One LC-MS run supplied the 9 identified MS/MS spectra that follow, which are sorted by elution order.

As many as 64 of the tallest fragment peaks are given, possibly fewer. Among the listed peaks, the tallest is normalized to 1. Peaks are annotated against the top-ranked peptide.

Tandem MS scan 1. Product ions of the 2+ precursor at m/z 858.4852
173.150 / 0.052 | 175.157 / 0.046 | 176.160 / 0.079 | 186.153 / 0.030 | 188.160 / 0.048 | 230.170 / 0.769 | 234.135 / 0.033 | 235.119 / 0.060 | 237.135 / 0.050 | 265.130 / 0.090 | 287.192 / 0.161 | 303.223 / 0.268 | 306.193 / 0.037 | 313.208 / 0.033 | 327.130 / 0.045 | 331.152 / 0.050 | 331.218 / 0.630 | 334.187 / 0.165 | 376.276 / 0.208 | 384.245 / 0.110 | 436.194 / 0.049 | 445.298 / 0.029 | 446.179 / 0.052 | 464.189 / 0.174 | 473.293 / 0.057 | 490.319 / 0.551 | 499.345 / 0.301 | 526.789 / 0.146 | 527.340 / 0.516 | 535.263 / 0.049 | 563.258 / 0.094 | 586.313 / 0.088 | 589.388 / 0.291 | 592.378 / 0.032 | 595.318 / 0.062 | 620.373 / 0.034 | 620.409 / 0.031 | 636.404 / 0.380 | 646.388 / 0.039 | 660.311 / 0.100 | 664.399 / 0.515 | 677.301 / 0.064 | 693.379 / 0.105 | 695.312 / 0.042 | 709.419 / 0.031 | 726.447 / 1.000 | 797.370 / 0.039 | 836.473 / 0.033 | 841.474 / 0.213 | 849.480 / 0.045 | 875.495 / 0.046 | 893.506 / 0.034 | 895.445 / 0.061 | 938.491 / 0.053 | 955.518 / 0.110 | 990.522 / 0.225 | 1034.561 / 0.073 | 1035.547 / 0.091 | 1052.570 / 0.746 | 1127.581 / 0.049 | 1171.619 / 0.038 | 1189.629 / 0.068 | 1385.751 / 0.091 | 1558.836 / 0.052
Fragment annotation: y_1 = 376.276; y_2 = 490.319; y_3 = 589.388; y_4 = 726.447; y_5 = 841.474; y_6 = 955.518; y_7 = 1052.570; y_7 2+ = 526.789; y_8 = 1189.629; y_8 2+ = 595.318; y_10 = 1385.751; y_10 2+ = 693.379; b_1 = 331.218; b_3 = 527.340; b_4 = 664.399; b_6 = 875.495; b_7 = 990.522; b_8 = 1127.581; y_2-NH3 = 473.293; y_4-NH3 = 709.419; y_6-NH3 = 938.491; y_7-H2O = 1034.561; y_7-NH3 = 1035.547; y_8-H2O = 1171.619; y_8-H2O 2+ = 586.313; b_4-H2O = 646.388; a_1 = 303.223; a_3 = 499.345; a_4 = 636.404; parent-H2O 2+ = 849.480; int. HP = 235.119; int. VH = 237.135; int. PND = 327.130; int. PVH = 334.187; int. HPND = 464.189; int. PNDHV = 563.258; int. PVHPND = 660.311; int. PNDHVN = 677.301; tag ion = 230.170
Sequence: [+229.1629]-TPVHPNDHVNK[+229.1629]
Posterior probability: 99%
Formula: C70[13C]8H124N20[15N]2O21

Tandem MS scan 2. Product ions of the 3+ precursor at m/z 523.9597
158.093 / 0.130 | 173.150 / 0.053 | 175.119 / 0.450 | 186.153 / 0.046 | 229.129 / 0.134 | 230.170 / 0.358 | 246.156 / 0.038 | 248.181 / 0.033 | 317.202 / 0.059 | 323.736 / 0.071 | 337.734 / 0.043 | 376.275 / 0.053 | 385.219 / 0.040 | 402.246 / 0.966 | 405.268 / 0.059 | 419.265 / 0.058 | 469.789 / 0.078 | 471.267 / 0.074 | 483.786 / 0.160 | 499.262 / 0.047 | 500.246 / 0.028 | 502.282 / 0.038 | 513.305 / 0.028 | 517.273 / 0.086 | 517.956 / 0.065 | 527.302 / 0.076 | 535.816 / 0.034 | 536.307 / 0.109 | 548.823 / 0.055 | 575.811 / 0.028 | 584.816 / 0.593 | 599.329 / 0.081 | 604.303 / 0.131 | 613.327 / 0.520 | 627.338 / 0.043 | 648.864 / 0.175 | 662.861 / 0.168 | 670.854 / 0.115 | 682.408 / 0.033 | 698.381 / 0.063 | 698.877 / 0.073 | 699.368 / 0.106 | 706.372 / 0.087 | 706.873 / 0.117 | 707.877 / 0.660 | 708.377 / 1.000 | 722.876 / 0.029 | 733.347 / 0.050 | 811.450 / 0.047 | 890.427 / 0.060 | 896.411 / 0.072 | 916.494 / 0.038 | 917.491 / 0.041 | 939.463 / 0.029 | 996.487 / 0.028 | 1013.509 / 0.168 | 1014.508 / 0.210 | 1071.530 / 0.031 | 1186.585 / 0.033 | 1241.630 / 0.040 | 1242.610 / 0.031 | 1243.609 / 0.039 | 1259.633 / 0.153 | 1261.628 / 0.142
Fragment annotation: y_1 = 175.119; y_2 = 246.156; y_4 = 402.246; y_5 = 517.273; y_6 = 604.303; y_7 = 733.347; y_8 = 896.411; y_9 2+ = 627.338; b_1 = 317.202; b_2 2+ = 337.734; b_3 2+ = 419.265; b_4 2+ = 483.786; b_5 2+ = 527.302; b_6 2+ = 584.816; b_7 2+ = 613.327; b_8 2+ = 662.861; b_9 2+ = 698.381; y_1-NH3 = 158.093; y_2-NH3 = 229.129; y_4-NH3 = 385.219; y_5-H2O = 499.262; y_5-NH3 = 500.246; b_6-H2O 2+ = 575.811; parent-H2O 3+ = 517.956; tag ion = 230.170; b_9 2+ 13C = 698.877
Sequence: [+229.1629]-SK[+229.1629]YESDGVAR
Posterior probability: 99%
Formula: C62[13C]8H114N16[15N]2O22

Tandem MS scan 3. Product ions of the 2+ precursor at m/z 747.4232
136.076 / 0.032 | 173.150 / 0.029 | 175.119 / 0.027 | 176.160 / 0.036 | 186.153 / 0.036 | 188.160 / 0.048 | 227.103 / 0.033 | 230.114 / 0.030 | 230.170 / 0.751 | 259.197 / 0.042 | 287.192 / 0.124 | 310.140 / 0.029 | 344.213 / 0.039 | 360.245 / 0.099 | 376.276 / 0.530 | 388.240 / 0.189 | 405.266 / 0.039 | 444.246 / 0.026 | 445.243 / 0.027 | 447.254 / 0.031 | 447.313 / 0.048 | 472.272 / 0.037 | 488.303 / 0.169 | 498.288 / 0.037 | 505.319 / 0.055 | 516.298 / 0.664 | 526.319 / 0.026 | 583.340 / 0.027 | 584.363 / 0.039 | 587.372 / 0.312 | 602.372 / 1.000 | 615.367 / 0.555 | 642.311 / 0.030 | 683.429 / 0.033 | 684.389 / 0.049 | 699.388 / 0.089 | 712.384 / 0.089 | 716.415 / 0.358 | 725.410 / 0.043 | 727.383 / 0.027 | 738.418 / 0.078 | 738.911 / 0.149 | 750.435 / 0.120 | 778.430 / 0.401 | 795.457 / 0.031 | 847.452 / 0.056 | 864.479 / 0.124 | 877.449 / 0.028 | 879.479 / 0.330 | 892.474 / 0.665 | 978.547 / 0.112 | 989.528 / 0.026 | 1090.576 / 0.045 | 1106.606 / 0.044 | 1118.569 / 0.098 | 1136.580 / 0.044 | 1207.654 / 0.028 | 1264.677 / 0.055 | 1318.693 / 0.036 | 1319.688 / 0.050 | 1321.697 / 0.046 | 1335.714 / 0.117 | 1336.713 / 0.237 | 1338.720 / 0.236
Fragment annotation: y_1 = 376.276; y_2 = 505.319; y_3 = 602.372; y_4 = 716.415; y_5 = 879.479; y_6 = 978.547; y_7 = 1106.606; y_8 = 1207.654; b_1 = 287.192; b_2 = 388.240; b_3 = 516.298; b_4 = 615.367; b_5 = 778.430; b_6 = 892.474; b_7 = 989.528; b_8 = 1118.569; y_3-H2O = 584.363; y_4-NH3 = 699.388; b_3-H2O = 498.288; a_1 = 259.197; a_2 = 360.245; a_3 = 488.303; a_4 = 587.372; a_5 = 750.435; a_6 = 864.479; a_8 = 1090.576; parent-H2O 2+ = 738.418; parent-NH3 2+ = 738.911; int. PE = 227.103; int. TQ = 230.114; Y immonium = 136.076; tag ion = 230.170
Sequence: [+229.1629]-GTQVYNPEK[+229.1629]
Posterior probability: 99%
Formula: C61[13C]8H110N14[15N]2O20

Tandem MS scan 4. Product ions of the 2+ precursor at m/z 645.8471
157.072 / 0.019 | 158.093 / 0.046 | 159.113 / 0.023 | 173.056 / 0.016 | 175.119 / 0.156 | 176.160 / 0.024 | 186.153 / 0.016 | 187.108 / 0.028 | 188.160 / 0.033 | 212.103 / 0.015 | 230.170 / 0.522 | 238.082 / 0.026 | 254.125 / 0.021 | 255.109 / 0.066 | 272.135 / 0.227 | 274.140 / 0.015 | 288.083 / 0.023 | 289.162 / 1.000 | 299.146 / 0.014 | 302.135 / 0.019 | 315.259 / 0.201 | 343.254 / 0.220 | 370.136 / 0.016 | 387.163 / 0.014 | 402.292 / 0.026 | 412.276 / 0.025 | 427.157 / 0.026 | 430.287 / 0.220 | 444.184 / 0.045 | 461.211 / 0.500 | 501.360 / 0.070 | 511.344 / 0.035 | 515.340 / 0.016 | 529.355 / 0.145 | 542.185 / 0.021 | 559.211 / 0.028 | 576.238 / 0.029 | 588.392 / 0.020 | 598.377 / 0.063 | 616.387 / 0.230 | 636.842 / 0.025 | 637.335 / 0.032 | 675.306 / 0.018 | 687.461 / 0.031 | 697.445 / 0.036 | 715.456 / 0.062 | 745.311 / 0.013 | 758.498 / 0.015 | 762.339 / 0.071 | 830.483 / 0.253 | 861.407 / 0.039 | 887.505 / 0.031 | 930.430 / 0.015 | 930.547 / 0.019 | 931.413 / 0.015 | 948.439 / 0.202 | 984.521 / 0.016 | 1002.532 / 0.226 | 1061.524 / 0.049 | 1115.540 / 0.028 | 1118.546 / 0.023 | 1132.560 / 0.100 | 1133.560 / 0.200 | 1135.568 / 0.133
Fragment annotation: y_1 = 175.119; y_2 = 289.162; y_4 = 461.211; y_5 = 576.238; y_6 = 675.306; y_7 = 762.339; y_8 = 861.407; y_9 = 948.439; b_1 = 343.254; b_2 = 430.287; b_3 = 529.355; b_4 = 616.387; b_5 = 715.456; b_6 = 830.483; b_7 = 887.505; b_8 = 1002.532; y_1-NH3 = 158.093; y_2-NH3 = 272.135; y_3-NH3 = 387.163; y_4-NH3 = 444.184; y_5-NH3 = 559.211; y_7-NH3 = 745.311; y_9-H2O = 930.430; y_9-NH3 = 931.413; b_2-H2O = 412.276; b_3-H2O = 511.344; b_4-H2O = 598.377; b_5-H2O = 697.445; b_8-H2O = 984.521; a_1 = 315.259; a_2 = 402.292; a_3 = 501.360; a_4 = 588.392; a_5 = 687.461; parent-H2O 2+ = 636.842; parent-NH3 2+ = 637.335; int. SV-CO = 159.113; int. DG = 173.056; int. SV = 187.108; int. SVS = 274.140; int. DGD = 288.083; int. SVD = 302.135; tag ion = 230.170
Sequence: [+229.1629]-ISVSVDGDNR
Posterior probability: 99%
Formula: C50[13C]4H92N15[15N]O20

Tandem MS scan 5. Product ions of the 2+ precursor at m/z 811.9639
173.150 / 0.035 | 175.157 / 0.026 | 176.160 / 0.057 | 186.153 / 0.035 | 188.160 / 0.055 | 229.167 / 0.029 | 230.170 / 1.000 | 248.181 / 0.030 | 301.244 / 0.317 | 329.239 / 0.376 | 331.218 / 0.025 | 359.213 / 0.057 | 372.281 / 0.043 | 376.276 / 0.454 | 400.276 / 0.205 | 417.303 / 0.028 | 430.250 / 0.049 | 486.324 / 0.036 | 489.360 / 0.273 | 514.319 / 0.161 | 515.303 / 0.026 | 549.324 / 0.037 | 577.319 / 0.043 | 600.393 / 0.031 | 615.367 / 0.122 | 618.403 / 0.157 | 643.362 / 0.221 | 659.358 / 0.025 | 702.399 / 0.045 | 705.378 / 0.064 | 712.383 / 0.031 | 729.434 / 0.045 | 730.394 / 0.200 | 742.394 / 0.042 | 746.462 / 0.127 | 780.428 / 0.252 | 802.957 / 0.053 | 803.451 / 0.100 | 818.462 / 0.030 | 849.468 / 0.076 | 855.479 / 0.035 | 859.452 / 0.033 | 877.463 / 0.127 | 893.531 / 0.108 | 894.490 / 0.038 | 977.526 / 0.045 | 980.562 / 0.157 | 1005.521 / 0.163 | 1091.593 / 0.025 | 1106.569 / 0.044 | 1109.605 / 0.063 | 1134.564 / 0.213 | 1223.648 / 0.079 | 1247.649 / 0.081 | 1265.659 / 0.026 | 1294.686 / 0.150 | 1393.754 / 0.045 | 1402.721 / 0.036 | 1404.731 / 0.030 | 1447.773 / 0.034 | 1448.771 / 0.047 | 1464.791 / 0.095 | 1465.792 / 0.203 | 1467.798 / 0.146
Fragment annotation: y_1 = 376.276; y_2 = 489.360; y_3 = 618.403; y_4 = 746.462; y_5 = 893.531; y_6 = 980.562; y_7 = 1109.605; y_8 = 1223.648; y_9 = 1294.686; b_1 = 329.239; b_2 = 400.276; b_3 = 514.319; b_4 = 643.362; b_5 = 730.394; b_6 = 877.463; b_7 = 1005.521; b_8 = 1134.564; b_9 = 1247.649; y_3-H2O = 600.393; y_4-NH3 = 729.434; y_7-H2O = 1091.593; b_5-H2O = 712.383; b_6-H2O = 859.452; a_1 = 301.244; a_2 = 372.281; a_3 = 486.324; a_4 = 615.367; a_5 = 702.399; a_6 = 849.468; a_7 = 977.526; a_8 = 1106.569; parent-H2O 2+ = 802.957; parent-NH3 2+ = 803.451; tag ion = 230.170
Sequence: [+229.1629]-VANESFQELK[+229.1629]
Posterior probability: 99%
Formula: C67[13C]8H121N15[15N]2O22

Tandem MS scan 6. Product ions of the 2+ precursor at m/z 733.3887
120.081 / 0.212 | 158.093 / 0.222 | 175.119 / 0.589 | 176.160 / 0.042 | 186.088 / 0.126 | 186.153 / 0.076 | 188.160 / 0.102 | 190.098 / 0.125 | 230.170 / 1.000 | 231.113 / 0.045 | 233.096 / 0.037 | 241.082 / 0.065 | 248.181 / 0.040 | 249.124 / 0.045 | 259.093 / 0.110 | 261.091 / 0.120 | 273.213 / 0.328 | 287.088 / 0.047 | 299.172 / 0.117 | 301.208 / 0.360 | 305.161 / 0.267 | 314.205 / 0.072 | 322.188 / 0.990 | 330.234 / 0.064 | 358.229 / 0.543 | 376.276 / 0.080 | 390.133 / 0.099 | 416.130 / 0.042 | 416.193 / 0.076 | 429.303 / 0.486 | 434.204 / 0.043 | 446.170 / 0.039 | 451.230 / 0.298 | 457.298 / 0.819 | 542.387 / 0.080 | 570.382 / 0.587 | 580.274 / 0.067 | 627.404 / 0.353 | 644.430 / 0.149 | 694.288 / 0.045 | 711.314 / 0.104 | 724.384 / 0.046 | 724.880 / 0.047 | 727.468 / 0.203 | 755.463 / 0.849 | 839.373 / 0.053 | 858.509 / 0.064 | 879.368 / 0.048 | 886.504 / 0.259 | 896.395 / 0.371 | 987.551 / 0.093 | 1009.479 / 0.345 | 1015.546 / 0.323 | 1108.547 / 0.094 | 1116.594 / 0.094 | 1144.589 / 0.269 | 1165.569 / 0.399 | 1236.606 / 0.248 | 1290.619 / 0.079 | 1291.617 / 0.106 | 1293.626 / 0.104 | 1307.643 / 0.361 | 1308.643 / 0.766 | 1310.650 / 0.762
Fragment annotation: y_1 = 175.119; y_2 = 322.188; y_3 = 451.230; y_4 = 580.274; y_5 = 711.314; y_6 = 839.373; y_7 = 896.395; y_8 = 1009.479; y_9 = 1108.547; y_10 = 1165.569; b_1 = 301.208; b_2 = 358.229; b_3 = 457.298; b_4 = 570.382; b_5 = 627.404; b_6 = 755.463; b_7 = 886.504; b_8 = 1015.546; b_9 = 1144.589; y_1-NH3 = 158.093; y_2-NH3 = 305.161; y_3-NH3 = 434.204; y_5-NH3 = 694.288; y_7-NH3 = 879.368; a_1 = 273.213; a_2 = 330.234; a_3 = 429.303; a_4 = 542.387; a_6 = 727.468; a_7 = 858.509; a_8 = 987.551; a_9 = 1116.594; parent-H2O 2+ = 724.384; parent-NH3 2+ = 724.880; int. GQ = 186.088; int. ME-CO = 233.096; int. EE-H2O = 241.082; int. EE = 259.093; int. ME = 261.091; int. LGQ = 299.172; int. MEE = 390.133; int. GQME = 446.170; F immonium = 120.081; tag ion = 230.170
Sequence: [+229.1629]-AGVLGQMEEFR
Posterior probability: 99%
Formula: C61[13C]4H105N16[15N]O19S

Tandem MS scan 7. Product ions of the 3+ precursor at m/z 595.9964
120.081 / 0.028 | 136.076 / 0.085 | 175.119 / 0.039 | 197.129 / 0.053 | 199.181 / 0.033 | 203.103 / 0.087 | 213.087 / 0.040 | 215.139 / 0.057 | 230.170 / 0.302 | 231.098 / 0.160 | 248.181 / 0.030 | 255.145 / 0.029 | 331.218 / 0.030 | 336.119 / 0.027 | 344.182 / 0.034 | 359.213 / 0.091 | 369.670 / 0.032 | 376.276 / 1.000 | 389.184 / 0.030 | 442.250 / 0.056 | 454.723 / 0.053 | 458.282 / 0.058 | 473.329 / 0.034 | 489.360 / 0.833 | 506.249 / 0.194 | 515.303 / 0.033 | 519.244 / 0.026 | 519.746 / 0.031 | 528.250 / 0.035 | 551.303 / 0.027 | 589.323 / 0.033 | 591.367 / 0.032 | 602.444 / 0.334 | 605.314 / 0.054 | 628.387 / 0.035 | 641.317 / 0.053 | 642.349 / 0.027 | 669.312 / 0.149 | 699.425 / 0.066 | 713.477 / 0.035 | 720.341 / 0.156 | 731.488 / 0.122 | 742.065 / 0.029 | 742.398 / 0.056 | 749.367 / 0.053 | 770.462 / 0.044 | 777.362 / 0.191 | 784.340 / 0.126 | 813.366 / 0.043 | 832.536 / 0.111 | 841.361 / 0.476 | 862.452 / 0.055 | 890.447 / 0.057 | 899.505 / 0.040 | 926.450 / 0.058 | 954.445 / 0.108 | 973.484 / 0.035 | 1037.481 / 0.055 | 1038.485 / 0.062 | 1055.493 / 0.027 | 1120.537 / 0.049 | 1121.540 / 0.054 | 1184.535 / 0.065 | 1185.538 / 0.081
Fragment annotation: y_1 = 376.276; y_2 = 489.360; y_3 = 602.444; y_4 = 731.488; y_5 = 832.536; b_1 = 359.213; b_2 = 506.249; b_3 = 669.312; b_4 = 784.340; b_5 = 841.361; b_6 = 954.445; b_7 = 1055.493; b_8 = 1184.535; y_4-H2O = 713.477; b_2-CH4SO = 442.250; b_3-CH4SO = 605.314; b_4-CH4SO = 720.341; b_5-CH4SO = 777.362; b_6-CH4SO = 890.447; b_7-H2O = 1037.481; b_8-CH4SO = 1120.537; a_1 = 331.218; a_3 = 641.317; a_5 = 813.366; a_6 = 926.450; int. IT-H2O = 197.129; int. TE-CO = 203.103; int. TE-H2O = 213.087; int. IT = 215.139; int. TE = 231.098; int. YDG = 336.119; int. ITE = 344.182; Y immonium = 136.076; tag ion = 230.170; b_7-H2O 13C = 1038.485; b_8-CH4SO 13C = 1121.540; b_8 13C = 1185.538
Sequence: [+229.1629]-EM[+15.9949]YDGITELIK[+229.1629]
Posterior probability: 99%
Formula: C74[13C]8H134N14[15N]2O25S

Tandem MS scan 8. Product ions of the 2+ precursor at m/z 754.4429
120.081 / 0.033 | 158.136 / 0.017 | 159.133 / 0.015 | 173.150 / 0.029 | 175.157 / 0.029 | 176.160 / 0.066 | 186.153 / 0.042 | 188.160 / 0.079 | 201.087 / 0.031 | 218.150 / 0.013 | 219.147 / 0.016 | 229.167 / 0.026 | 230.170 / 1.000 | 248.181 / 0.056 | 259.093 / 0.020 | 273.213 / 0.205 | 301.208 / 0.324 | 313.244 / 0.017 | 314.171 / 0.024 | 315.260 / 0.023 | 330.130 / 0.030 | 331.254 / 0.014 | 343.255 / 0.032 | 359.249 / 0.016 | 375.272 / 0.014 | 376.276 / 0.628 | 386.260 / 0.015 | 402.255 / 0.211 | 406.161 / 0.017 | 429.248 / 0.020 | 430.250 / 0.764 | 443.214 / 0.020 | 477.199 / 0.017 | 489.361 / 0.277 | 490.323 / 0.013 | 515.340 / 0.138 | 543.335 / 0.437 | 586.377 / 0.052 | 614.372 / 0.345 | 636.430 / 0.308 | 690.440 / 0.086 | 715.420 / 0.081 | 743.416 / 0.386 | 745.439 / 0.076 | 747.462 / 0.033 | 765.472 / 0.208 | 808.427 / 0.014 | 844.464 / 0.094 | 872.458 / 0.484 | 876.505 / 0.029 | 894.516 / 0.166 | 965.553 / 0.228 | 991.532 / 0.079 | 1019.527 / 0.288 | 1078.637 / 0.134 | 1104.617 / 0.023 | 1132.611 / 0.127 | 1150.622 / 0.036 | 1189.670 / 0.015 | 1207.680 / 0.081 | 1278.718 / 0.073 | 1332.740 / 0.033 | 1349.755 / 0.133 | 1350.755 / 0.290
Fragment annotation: y_1 = 376.276; y_2 = 489.361; y_3 = 636.430; y_4 = 765.472; y_5 = 894.516; y_6 = 965.553; y_7 = 1078.637; y_8 = 1207.680; b_1 = 301.208; b_2 = 430.250; b_3 = 543.335; b_4 = 614.372; b_5 = 743.416; b_6 = 872.458; b_7 = 1019.527; b_8 = 1132.611; y_1-NH3 = 359.249; y_4-H2O = 747.462; y_5-H2O = 876.505; y_8-H2O = 1189.670; a_1 = 273.213; a_2 = 402.255; a_3 = 515.340; a_4 = 586.377; a_5 = 715.420; a_6 = 844.464; a_7 = 991.532; a_8 = 1104.617; parent-H2O 2+ = 745.439; int. AE = 201.087; int. EE = 259.093; int. ELA = 314.171; int. AEE = 330.130; int. EEF = 406.161; int. ELAE = 443.214; int. AEEF = 477.199; F immonium = 120.081; tag ion = 230.170
Sequence: [+229.1629]-AELAEEFLK[+229.1629]
Posterior probability: 99%
Formula: C64[13C]8H116N12[15N]2O20

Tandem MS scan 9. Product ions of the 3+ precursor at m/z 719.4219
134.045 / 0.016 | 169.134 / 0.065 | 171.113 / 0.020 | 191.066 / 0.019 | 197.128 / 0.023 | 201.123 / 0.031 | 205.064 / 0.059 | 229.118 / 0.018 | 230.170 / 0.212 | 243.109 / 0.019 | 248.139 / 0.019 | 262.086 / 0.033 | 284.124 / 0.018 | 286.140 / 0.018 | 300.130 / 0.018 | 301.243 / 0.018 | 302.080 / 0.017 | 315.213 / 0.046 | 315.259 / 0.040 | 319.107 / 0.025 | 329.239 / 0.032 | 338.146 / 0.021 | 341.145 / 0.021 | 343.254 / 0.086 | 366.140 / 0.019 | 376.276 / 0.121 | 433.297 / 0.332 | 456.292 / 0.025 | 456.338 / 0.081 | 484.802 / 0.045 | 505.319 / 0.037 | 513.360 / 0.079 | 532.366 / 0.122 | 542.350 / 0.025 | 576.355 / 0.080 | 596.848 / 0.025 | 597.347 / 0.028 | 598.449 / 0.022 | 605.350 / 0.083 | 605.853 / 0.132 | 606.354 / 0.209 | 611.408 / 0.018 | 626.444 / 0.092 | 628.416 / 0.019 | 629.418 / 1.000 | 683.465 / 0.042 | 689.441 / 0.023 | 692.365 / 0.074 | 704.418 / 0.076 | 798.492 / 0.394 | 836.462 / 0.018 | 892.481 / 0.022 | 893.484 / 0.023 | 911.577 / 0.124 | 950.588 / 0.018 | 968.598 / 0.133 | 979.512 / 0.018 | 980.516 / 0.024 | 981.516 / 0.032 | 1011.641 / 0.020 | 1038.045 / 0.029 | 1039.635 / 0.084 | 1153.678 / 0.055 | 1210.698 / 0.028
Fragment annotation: y_1 = 376.276; y_2 = 433.297; y_3 = 532.366; y_4 = 629.418; y_4 2+ = 315.213; b_1 = 343.254; b_2 = 456.338; b_3 = 513.360; b_4 = 626.444; b_5 = 683.465; b_6 = 798.492; b_7 = 911.577; b_8 = 968.598; b_9 = 1039.635; b_10 = 1153.678; b_11 = 1210.698; y_4-H2O = 611.408; b_8-H2O = 950.588; a_1 = 315.259; a_4 = 598.449; a_9 = 1011.641; int. PV-CO = 169.134; int. LG = 171.113; int. PV = 197.128; int. DL-CO = 201.123; int. GM[+15.9949] = 205.064; int. DL = 229.118; int. GAN = 243.109; int. GM[+15.9949]G = 262.086; int. LGD = 286.140; int. GANG = 300.130; int. NGM[+15.9949] = 319.107; tag ion = 230.170
Sequence: [+229.1629]-ILGLGDLGANGM[+15.9949]GIPVGK[+229.1629]
Posterior probability: 99%
Formula: C90[13C]8H168N22[15N]2O27S

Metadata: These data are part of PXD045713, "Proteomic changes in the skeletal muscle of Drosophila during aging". The material is from Drosophila melanogaster. Sample details: run type: fraction series; strain: w1118; material: thorax (skeletal muscle), male; mixed conditions: age 1 week and 8 weeks; fraction: 15. The digest was prepared with trypsin. The measurements used Orbitrap Fusion as the mass spectrometer and HCD for fragmentation.